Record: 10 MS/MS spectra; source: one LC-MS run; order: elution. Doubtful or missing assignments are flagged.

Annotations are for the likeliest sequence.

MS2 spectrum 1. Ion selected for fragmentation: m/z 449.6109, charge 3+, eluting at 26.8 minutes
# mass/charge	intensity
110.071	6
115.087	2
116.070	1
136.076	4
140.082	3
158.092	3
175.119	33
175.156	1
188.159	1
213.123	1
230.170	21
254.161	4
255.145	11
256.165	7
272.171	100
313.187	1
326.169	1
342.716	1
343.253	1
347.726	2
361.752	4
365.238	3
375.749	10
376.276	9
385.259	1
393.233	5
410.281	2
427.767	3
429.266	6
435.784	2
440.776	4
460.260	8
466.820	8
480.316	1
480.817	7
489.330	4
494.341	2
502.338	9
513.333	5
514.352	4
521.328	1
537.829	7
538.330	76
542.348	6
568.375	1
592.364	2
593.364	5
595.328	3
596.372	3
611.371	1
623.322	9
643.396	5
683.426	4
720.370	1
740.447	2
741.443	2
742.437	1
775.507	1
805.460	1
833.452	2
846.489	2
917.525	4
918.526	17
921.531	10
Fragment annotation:
175.12 → y1
272.17 → y2
393.23 → b1
375.75 → b2++
480.82 → b4++
538.33 → b5++
158.09 → y1-NH3
254.16 → y2-H2O
255.15 → y2-NH3
365.24 → a1
326.17 → PLD internal
683.43 → K[TMT6plex]PLD internal
136.08 → imm Y
230.17 → intact tag
Possible sequences: {"[TMT6plex]-YK[TMT6plex]PLDPR": 0.95}
Formula: C57[13C]8H105N13[15N]2O15
Mass error: -1.1 ppm
Explained intensity: 60%

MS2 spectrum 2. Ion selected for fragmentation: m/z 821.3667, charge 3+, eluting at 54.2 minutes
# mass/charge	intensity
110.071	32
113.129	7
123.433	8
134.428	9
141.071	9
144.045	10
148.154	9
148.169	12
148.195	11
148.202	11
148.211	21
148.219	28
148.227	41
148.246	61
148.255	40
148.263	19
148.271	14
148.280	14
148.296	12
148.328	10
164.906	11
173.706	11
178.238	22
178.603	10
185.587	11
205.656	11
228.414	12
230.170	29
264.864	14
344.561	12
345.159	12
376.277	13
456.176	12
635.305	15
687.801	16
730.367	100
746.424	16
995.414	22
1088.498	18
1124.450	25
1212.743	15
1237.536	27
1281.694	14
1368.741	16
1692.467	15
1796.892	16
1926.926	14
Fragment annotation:
730.37 → y6
1088.50 → y9
995.41 → b6
1124.45 → b7
1237.54 → b8
687.80 → b9++
110.07 → imm H
230.17 → intact tag
Possible sequences: {"[TMT6plex]-TC[Carbamidomethyl]SEC[Carbamidomethyl]QELHWGDPGLQC[Carbamidomethyl]R": 0.90}
Formula: C98[13C]4H157N30[15N]O34S3
Mass error: +0.3 ppm
Explained intensity: 30%

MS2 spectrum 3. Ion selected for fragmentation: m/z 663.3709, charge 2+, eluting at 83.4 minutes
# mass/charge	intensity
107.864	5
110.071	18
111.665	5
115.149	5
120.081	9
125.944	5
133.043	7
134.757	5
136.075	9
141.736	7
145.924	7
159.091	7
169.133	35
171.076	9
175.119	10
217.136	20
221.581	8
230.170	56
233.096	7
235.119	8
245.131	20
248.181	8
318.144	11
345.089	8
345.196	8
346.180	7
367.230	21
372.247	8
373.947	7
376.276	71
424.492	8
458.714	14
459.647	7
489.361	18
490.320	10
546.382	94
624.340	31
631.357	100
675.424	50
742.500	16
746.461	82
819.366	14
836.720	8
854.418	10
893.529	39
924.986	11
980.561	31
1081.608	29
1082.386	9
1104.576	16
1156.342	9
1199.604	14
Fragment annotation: none made
Possible sequences: unidentified

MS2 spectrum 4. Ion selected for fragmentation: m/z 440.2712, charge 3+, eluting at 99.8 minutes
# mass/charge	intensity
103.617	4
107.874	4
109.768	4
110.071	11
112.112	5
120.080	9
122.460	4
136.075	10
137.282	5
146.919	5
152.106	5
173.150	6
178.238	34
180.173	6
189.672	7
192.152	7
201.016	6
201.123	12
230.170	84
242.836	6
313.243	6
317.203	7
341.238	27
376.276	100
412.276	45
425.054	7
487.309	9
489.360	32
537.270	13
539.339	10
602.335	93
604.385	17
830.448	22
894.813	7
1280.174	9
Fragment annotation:
376.28 → y1
489.36 → y2
604.39 → y3
317.20 → b1
487.31 → b3
602.34 → b4
830.45 → b6
412.28 → b2-H2O
230.17 → intact tag
Possible sequences: {"[TMT6plex]-SLGDLDLK[TMT6plex]": 0.99}
Formula: C53[13C]8H105N11[15N]2O18
Mass error: +0.6 ppm
Explained intensity: 64%

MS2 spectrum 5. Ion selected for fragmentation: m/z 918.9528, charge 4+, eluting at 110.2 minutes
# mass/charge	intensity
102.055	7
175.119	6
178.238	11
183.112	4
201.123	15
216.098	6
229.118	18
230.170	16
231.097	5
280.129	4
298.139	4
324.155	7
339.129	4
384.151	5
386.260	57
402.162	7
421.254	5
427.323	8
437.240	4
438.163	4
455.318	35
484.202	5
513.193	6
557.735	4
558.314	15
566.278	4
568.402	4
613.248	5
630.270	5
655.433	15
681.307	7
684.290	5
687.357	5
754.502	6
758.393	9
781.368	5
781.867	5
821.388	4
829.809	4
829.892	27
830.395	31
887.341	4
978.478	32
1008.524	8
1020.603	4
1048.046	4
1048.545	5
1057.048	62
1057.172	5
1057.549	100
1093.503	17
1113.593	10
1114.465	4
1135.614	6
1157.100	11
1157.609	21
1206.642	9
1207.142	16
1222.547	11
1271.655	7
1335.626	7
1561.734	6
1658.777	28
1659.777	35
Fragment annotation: none made
Possible sequences: no reliable match

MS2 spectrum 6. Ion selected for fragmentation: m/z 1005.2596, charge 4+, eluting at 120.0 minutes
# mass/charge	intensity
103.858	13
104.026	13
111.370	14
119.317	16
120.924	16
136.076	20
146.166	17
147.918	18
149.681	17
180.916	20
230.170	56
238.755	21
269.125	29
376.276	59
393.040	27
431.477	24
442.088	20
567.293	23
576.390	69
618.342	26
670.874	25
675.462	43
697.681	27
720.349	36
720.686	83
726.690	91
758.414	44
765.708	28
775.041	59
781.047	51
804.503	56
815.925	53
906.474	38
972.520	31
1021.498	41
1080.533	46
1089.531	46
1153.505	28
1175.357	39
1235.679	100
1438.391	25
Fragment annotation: none made
Possible sequences: none found

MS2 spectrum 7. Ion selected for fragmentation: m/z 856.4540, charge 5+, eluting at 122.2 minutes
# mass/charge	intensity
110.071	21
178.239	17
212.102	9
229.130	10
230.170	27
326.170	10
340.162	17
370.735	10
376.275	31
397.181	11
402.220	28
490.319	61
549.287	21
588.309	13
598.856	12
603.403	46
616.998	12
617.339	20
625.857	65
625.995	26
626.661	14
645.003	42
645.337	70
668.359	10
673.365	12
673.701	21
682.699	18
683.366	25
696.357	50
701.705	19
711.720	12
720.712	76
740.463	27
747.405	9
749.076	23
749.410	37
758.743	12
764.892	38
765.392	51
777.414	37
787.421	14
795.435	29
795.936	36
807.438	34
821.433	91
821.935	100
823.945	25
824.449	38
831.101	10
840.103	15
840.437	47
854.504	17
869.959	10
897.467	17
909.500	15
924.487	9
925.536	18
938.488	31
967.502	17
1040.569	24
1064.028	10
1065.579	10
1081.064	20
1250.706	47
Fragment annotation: none made
Possible sequences: not identified

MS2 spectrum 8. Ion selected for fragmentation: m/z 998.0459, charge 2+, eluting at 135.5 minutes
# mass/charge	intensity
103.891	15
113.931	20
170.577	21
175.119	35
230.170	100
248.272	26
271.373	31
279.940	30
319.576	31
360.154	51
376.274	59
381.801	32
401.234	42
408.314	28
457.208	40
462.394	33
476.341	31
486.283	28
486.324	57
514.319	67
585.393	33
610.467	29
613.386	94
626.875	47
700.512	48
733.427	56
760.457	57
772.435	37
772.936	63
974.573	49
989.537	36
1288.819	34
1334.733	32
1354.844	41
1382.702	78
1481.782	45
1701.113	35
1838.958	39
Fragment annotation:
175.12 → y1
1382.70 → y12
1481.78 → y13
401.23 → b2
514.32 → b3
613.39 → b4
760.46 → b5
486.32 → a3
585.39 → a4
989.54 → precursor-NH3++
230.17 → intact tag
Possible sequences: {"[TMT6plex]-GNLVFLTGSAQNIEFR": 0.90}
Formula: C87[13C]4H144N23[15N]O26
Mass error: -0.8 ppm
Explained intensity: 40%

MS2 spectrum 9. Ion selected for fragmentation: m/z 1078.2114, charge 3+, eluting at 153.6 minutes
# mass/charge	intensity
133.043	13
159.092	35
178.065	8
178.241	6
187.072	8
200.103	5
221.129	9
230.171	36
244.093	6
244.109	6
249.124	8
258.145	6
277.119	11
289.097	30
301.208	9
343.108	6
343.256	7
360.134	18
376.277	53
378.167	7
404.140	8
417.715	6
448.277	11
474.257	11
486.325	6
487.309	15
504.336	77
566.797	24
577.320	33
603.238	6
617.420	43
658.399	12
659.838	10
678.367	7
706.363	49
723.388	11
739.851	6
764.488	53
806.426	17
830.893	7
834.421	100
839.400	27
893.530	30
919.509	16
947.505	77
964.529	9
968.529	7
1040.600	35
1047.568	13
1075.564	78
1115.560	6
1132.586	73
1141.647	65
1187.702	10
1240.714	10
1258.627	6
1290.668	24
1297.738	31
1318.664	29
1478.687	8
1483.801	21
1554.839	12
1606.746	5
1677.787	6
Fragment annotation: none made
Possible sequences: unassigned

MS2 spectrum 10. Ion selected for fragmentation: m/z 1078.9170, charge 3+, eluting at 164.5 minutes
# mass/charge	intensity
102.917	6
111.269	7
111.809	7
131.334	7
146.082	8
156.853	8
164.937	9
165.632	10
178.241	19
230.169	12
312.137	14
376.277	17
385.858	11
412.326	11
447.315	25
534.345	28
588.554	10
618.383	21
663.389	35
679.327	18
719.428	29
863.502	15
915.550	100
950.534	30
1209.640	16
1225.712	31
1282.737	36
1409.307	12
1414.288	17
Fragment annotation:
376.28 → y1
447.32 → y2
534.35 → y3
663.39 → y4
863.50 → y6
950.53 → y7
1209.64 → y9
618.38 → b4
719.43 → b5
915.55 → b7
1225.71 → b11
1282.74 → b12
230.17 → intact tag
Possible sequences: {"[TMT6plex]-AGFITPVPGGVGPMTVAMLMQSTVESAK[TMT6plex]": 0.90}
Formula: C138[13C]8H242N32[15N]2O41S3
Mass error: +0.7 ppm
Explained intensity: 69%

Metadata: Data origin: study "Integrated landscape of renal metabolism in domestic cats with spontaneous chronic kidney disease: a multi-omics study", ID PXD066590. Sample species: Felis catus. The sample: material: kidney medulla. The proteins underwent trypsin digestion. For these measurements the instrument was Orbitrap Fusion Lumos.